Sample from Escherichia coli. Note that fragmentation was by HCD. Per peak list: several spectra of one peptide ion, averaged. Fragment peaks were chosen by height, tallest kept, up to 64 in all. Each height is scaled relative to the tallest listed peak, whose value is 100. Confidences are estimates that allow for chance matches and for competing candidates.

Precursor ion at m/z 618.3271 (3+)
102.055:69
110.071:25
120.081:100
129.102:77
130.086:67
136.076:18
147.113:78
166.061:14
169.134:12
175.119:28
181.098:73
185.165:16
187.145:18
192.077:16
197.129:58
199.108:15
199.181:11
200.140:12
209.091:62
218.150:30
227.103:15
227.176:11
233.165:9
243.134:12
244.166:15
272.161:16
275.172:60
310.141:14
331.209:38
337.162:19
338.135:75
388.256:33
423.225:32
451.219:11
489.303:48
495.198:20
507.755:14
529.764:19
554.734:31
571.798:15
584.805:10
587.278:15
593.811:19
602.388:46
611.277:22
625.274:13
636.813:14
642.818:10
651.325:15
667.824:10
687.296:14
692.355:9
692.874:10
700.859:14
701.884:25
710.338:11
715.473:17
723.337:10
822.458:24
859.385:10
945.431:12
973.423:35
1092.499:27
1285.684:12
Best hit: EPEIVDTANFLITLGAK + a sodium ion in place of a proton (+21.982 Da) (site open), 0.99
Protein: UDP-N-acetylglucosamine 1-carboxyvinyltransferase (murA, P0A749) | Location: 188-204 | Protein's organism: Escherichia coli
Annotation:
mz,ion
147.11,y1 +K
218.15,y2 +A
275.17,y3 +G
388.26,y4 +L
489.30,y5 +T
602.39,y6 +I
715.47,y7 +L
1285.68,y12
692.87,y13^2+ +V
227.10,b2 +EP
129.10,y1-H2O
130.09,y1-NH3
200.14,y2-H2O
209.09,b2-H2O
338.14,b3-H2O
451.22,b4-H2O
687.30,b6-H2O
859.39,b8-H2O
973.42,b9-H2O
102.06,a1
199.11,a2
199.18,internal LI-CO
227.18,internal LI
243.13,internal EI
272.16,internal TLG
120.08,imm(F)